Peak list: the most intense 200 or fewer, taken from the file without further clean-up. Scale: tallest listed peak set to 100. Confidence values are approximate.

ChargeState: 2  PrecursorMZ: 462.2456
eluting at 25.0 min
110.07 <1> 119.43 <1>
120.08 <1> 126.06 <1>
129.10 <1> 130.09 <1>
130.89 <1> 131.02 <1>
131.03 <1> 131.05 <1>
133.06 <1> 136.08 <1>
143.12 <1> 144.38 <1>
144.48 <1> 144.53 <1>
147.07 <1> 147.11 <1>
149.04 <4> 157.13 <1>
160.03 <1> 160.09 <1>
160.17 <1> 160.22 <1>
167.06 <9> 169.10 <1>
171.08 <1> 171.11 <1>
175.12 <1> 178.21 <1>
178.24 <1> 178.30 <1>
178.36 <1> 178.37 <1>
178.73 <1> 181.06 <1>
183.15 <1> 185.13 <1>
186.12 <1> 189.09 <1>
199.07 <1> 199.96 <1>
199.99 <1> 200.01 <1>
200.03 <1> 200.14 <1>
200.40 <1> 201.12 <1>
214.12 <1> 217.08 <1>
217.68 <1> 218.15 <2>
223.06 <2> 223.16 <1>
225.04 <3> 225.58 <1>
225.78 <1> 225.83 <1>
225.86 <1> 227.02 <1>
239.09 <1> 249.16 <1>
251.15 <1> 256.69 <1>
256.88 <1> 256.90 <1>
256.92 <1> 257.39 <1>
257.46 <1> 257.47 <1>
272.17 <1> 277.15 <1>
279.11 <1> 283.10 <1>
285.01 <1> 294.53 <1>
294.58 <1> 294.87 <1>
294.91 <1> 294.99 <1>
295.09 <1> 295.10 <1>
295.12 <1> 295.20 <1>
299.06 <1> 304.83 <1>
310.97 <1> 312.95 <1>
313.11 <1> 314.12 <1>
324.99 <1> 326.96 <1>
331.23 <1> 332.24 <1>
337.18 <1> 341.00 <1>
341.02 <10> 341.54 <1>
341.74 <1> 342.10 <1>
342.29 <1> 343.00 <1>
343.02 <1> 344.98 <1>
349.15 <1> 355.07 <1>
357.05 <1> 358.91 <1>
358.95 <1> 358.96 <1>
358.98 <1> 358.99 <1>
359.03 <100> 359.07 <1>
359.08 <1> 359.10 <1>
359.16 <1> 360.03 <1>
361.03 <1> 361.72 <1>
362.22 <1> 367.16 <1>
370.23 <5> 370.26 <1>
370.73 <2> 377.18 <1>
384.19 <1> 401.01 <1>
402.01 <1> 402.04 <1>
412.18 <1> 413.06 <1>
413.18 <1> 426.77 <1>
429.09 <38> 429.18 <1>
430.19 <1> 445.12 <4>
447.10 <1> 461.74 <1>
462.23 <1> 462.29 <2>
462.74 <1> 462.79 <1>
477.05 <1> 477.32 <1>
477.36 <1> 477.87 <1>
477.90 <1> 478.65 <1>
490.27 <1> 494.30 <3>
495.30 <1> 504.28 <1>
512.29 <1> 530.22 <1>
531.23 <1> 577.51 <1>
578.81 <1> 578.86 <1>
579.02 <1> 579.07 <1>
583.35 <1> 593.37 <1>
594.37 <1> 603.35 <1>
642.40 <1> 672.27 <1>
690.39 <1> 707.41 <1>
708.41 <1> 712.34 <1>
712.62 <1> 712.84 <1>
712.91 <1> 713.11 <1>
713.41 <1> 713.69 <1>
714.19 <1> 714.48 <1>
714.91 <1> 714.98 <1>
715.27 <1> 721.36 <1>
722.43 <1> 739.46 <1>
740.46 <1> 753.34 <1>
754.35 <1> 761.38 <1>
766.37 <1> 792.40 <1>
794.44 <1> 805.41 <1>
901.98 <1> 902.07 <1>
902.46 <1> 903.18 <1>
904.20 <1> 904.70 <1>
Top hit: ESNVYLAK
Match confidence: good
PTMs: none; Calculated mass: 922.4760 Da; Precursor mass error: +0.7 ppm; Precursor neutral mass: 922.477 Da; Order not fixed by the main ion series: none
Peak assignments: y4 (494.30) | y2 (218.15) | y3 (331.23) | b3-H2O (313.11) | y1 (147.11) | y1-H2O (129.10) | b2-H2O (199.07) | immonium Y (136.08) | b4-H2O (412.18) | y5 (593.37) | y4 13C (495.30) | y6 (707.41) | y1-NH3 (130.09) | a2 (189.09) | y2-H2O (200.14) | y3 13C (332.24) | y2-NH3 (201.12) | b2 (217.08) | y6-NH3 (690.39) | y7 (794.44) | y6 13C (708.41) | b4 (430.19) | y5 13C (594.37) | b3-H2O 13C (314.12) | b4-H2O 13C (413.18)

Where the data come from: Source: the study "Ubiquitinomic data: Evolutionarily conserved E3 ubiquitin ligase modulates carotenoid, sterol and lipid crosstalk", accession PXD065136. The sample analysed here came from Phaffia rhodozyma. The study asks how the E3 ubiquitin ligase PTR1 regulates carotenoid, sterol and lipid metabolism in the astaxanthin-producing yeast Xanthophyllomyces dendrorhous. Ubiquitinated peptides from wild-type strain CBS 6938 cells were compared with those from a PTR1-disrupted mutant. Sample conditions: strain: CBS 6938; material: cells; time: 12 h culture; extract: K-ε-GG ubiquitin remnant peptide enrichment. The digest was prepared with trypsin. Tandem mass spectra were obtained on Q Exactive HF-X by means of HCD fragmentation.